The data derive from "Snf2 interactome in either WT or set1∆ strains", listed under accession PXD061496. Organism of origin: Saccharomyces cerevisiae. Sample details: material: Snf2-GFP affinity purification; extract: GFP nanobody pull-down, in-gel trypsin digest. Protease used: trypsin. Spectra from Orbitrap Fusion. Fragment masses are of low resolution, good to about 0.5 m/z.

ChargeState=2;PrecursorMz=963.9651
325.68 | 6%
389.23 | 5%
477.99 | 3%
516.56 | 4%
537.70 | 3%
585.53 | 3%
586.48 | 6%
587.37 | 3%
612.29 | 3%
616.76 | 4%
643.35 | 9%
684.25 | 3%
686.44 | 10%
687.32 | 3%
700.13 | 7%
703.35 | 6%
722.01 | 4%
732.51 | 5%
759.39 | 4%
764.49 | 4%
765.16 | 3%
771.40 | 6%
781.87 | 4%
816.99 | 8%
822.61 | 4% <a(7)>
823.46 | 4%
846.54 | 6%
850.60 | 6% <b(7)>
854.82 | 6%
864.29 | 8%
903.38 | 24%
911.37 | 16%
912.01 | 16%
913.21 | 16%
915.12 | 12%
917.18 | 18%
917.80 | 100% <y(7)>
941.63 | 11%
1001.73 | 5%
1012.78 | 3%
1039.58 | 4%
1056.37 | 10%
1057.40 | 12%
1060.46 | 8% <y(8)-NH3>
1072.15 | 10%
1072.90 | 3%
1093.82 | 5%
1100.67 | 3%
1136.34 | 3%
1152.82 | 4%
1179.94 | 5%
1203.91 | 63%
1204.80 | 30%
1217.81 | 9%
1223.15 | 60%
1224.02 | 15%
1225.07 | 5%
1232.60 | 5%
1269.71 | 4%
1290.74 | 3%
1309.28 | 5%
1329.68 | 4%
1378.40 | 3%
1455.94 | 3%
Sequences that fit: {"IFQFVSKC(cam)MSFYQNK": "very likely"}
Elemental formula: C89H131N21O23S2 | Monoisotopic mass: 1925.9168 Da | Mass error: -0.6 ppm | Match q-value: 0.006 | Protein: Autophagy-related protein 2 (ATG2, P53855) | Location: 462-476 | Protein's organism: Saccharomyces cerevisiae | Precursor neutral mass: 1925.916 Da | Order taken from the database: I1-K7, M9-K15